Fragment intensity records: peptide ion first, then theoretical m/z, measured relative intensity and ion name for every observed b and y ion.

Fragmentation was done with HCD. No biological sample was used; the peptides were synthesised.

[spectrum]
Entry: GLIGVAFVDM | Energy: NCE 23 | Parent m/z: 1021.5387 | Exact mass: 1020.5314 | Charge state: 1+
[265.09, 20] [y2+]
[284.20, 10] [b3+]
[341.22, 70] [b4+]
[364.15, 30] [y3+]
[440.29, 210] [b5+]
[511.22, 80] [y4+]
[511.32, 340] [b6+]
[582.26, 170] [y5+]
[658.39, 739] [b7+]
[681.33, 40] [y6+]
[738.35, 160] [y7+]
[757.46, 999] [b8+]
[851.43, 110] [y8+]
[872.49, 290] [b9+]

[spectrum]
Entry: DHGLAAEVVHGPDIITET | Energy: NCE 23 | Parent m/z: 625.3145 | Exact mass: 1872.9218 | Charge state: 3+
[120.07, 278] [y1+]
[249.11, 148] [y2+]
[253.09, 111] [b2+]
[350.16, 222] [y3+]
[423.20, 55] [b4+]
[463.24, 19] [y4+]
[494.24, 37] [b5+]
[515.26, 37] [b10++]
[543.77, 37] [b11++]
[649.81, 185] [b13++]
[694.32, 37] [b7+]
[706.35, 888] [b14++]
[762.89, 999] [b15++]
[793.38, 19] [b8+]
[813.42, 389] [b16++]
[877.94, 296] [b17++]
[892.45, 37] [b9+]

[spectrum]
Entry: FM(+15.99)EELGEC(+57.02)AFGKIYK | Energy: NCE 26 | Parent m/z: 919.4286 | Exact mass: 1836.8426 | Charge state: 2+
[147.11, 150] [y1+]
[295.11, 460] [b2+]
[310.18, 480] [y2+]
[423.26, 240] [y3+]
[424.15, 270] [b3+]
[551.36, 40] [y4+]
[553.20, 410] [b4+]
[608.38, 320] [y5+]
[643.33, 50] [y11++]
[666.28, 160] [b5+]
[755.45, 170] [y6+]
[772.38, 140] [y13++]
[826.48, 80] [y7+]
[846.38, 150] [b14++]
[986.51, 300] [y8+]
[1115.56, 220] [y9+]
[1172.58, 999] [y10+]
[1285.66, 420] [y11+]
[1414.70, 70] [y12+]
[1543.75, 200] [y13+]

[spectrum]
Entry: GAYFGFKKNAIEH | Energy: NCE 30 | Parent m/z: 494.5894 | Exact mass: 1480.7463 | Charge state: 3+
[129.07, 130] [b2+]
[156.08, 549] [y1+]
[285.12, 140] [y2+]
[292.13, 200] [b3+]
[356.19, 20] [y6++]
[398.20, 50] [y3+]
[420.24, 80] [y7++]
[469.24, 50] [y4+]
[493.77, 100] [y8++]
[522.29, 869] [y9++]
[583.28, 100] [y5+]
[595.82, 999] [y10++]
[677.35, 460] [y11++]
[711.38, 110] [y6+]
[839.47, 40] [y7+]
[1043.56, 20] [y9+]

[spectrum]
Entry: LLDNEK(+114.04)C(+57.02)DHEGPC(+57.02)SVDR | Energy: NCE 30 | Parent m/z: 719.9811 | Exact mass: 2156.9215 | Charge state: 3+
[175.12, 110] [y1+]
[227.18, 160] [b2+]
[290.15, 20] [y2+]
[342.20, 70] [b3+]
[476.25, 40] [y4+]
[528.73, 30] [y9++]
[585.29, 30] [b5+]
[586.24, 30] [y10++]
[666.26, 160] [y11++]
[733.33, 80] [y6+]
[787.33, 230] [y12++]
[790.35, 280] [y7+]
[851.85, 120] [y13++]
[908.87, 300] [y14++]
[919.39, 130] [y8+]
[966.38, 999] [y15++]
[1022.93, 210] [y16++]
[1056.45, 60] [y9+]
[1171.48, 50] [y10+]

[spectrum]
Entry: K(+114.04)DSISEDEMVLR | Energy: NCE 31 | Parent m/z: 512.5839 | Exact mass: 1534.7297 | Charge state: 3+
[175.12, 390] [y1+]
[223.11, 80] [b3++]
[259.66, 70] [y4++]
[288.20, 519] [y2+]
[358.17, 230] [b2+]
[387.27, 859] [y3+]
[445.20, 240] [b3+]
[518.31, 999] [y4+]
[558.29, 380] [b4+]
[645.32, 160] [b5+]
[647.35, 559] [y5+]
[762.38, 619] [y6+]
[774.36, 140] [b6+]
[889.39, 150] [b7+]
[891.42, 160] [y7+]
[978.46, 160] [y8+]
[1018.43, 200] [b8+]

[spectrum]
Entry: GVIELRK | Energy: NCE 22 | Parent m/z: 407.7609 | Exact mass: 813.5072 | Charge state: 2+
[147.11, 40] [y1+]
[157.10, 260] [b2+]
[270.18, 80] [b3+]
[303.21, 30] [y2+]
[329.72, 999] [y5++]
[379.25, 60] [y6++]
[399.22, 30] [b4+]
[416.30, 210] [y3+]
[545.34, 569] [y4+]
[658.42, 759] [y5+]
[668.41, 70] [b6+]

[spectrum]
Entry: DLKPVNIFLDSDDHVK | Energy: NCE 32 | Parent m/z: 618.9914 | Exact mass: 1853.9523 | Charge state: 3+
[147.11, 100] [y1+]
[229.12, 90] [b2+]
[246.18, 50] [y2+]
[334.19, 120] [b6++]
[350.67, 50] [y6++]
[357.21, 40] [b3+]
[383.24, 220] [y3+]
[390.73, 60] [b7++]
[408.18, 40] [y7++]
[454.27, 10] [b4+]
[464.27, 20] [b8++]
[464.72, 80] [y8++]
[498.27, 150] [y4+]
[538.26, 40] [y9++]
[553.33, 170] [b5+]
[594.80, 40] [y10++]
[613.29, 120] [y5+]
[651.82, 20] [y11++]
[667.38, 909] [b6+]
[700.33, 370] [y6+]
[749.88, 70] [y13++]
[780.46, 779] [b7+]
[813.93, 60] [y14++]
[815.35, 999] [y7+]
[927.53, 200] [b8+]
[928.44, 749] [y8+]
[1075.51, 290] [y9+]
[1188.59, 20] [y10+]
[1302.63, 30] [y11+]

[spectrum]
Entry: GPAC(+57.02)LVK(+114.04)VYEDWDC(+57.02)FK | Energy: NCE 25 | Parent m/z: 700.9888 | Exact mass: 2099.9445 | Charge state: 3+
[147.11, 90] [y1+]
[155.08, 320] [b2+]
[226.12, 250] [b3+]
[294.18, 80] [y2+]
[378.16, 30] [y5++]
[386.15, 180] [b4+]
[420.72, 140] [b7++]
[454.21, 200] [y3+]
[470.26, 90] [b8++]
[499.23, 260] [b5+]
[551.79, 110] [b9++]
[569.24, 330] [y4+]
[581.73, 230] [y8++]
[598.30, 659] [b6+]
[616.31, 100] [b10++]
[631.26, 60] [y9++]
[673.82, 130] [b11++]
[752.33, 539] [y10++]
[755.32, 420] [y5+]
[766.86, 30] [b12++]
[801.87, 350] [y11++]
[840.44, 360] [b7+]
[858.41, 230] [y12++]
[870.35, 929] [y6+]
[938.42, 330] [y13++]
[939.51, 430] [b8+]
[973.94, 330] [y14++]
[999.39, 989] [y7+]
[1102.57, 60] [b9+]
[1162.45, 999] [y8+]
[1231.61, 30] [b10+]
[1261.52, 290] [y9+]
[1503.66, 50] [y10+]

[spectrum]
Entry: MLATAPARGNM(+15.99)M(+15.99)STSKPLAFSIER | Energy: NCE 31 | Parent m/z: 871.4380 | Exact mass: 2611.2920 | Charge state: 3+
[175.12, 190] [y1+]
[245.13, 440] [b2+]
[316.17, 180] [b3+]
[417.22, 70] [b4+]
[466.76, 50] [y8++]
[488.25, 30] [b5+]
[504.28, 60] [y4+]
[530.81, 30] [y9++]
[651.35, 70] [y5+]
[668.37, 20] [y12++]
[722.38, 130] [y6+]
[815.40, 40] [y14++]
[835.47, 70] [y7+]
[872.42, 859] [y15++]
[932.52, 999] [y8+]
[1014.50, 20] [y18++]
[1055.02, 30] [b20++]
[1060.61, 70] [y9+]
[1063.03, 170] [y19++]
[1098.55, 100] [y20++]
[1130.54, 70] [b11+]
[1147.65, 90] [y10+]
[1149.07, 90] [y21++]
[1184.59, 140] [y22++]
[1241.13, 30] [y23++]
[1248.69, 30] [y11+]
[1335.73, 30] [y12+]

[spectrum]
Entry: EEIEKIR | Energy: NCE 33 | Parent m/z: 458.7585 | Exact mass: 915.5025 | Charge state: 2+
[175.12, 310] [y1+]
[259.09, 360] [b2+]
[288.20, 300] [y2+]
[329.72, 230] [y5++]
[394.24, 70] [y6++]
[416.30, 559] [y3+]
[545.34, 999] [y4+]
[658.42, 769] [y5+]
[787.47, 90] [y6+]

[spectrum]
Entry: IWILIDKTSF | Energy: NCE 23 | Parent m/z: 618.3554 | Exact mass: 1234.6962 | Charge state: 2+
[166.09, 130] [y1+]
[253.12, 110] [y2+]
[300.17, 999] [b2+]
[354.17, 20] [y3+]
[413.25, 420] [b3+]
[468.77, 30] [y8++]
[482.26, 40] [y4+]
[526.34, 210] [b4+]
[535.82, 30] [b9++]
[561.81, 80] [y9++]
[597.29, 260] [y5+]
[639.42, 80] [b5+]
[710.37, 420] [y6+]
[754.45, 20] [b6+]
[823.46, 629] [y7+]
[882.54, 20] [b7+]
[936.54, 949] [y8+]
[983.59, 100] [b8+]
[1070.62, 130] [b9+]
[1122.62, 60] [y9+]

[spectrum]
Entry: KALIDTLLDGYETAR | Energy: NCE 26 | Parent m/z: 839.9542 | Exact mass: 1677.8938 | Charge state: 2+
[175.12, 115] [y1+]
[200.14, 115] [b2+]
[313.22, 213] [b3+]
[426.31, 328] [b4+]
[476.25, 49] [y4+]
[541.33, 279] [b5+]
[642.38, 180] [b6+]
[696.33, 573] [y6+]
[755.47, 246] [b7+]
[775.91, 65] [y14++]
[811.36, 475] [y7+]
[868.55, 197] [b8+]
[924.44, 524] [y8+]
[983.58, 328] [b9+]
[1037.53, 262] [y9+]
[1138.57, 491] [y10+]
[1253.60, 999] [y11+]
[1366.68, 442] [y12+]
[1479.77, 229] [y13+]
[1550.81, 197] [y14+]

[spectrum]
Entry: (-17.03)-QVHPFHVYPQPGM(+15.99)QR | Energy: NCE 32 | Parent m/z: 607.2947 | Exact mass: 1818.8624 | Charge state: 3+
[175.12, 40] [y1+]
[302.65, 160] [y5++]
[303.18, 20] [y2+]
[348.17, 360] [b3+]
[365.18, 370] [b6++]
[366.68, 20] [y6++]
[414.71, 240] [b7++]
[415.20, 320] [y7++]
[445.22, 30] [b4+]
[496.24, 150] [b8++]
[496.73, 110] [y8++]
[507.23, 80] [y4+]
[544.77, 20] [b9++]
[592.29, 140] [b5+]
[604.29, 999] [y5+]
[608.80, 30] [b10++]
[614.80, 20] [y10++]
[729.35, 679] [b6+]
[732.35, 80] [y6+]
[736.86, 20] [y12++]
[828.42, 390] [b7+]
[829.40, 569] [y7+]
[991.48, 240] [b8+]
[992.46, 210] [y8+]
[1091.53, 20] [y9+]
[1216.59, 20] [b10+]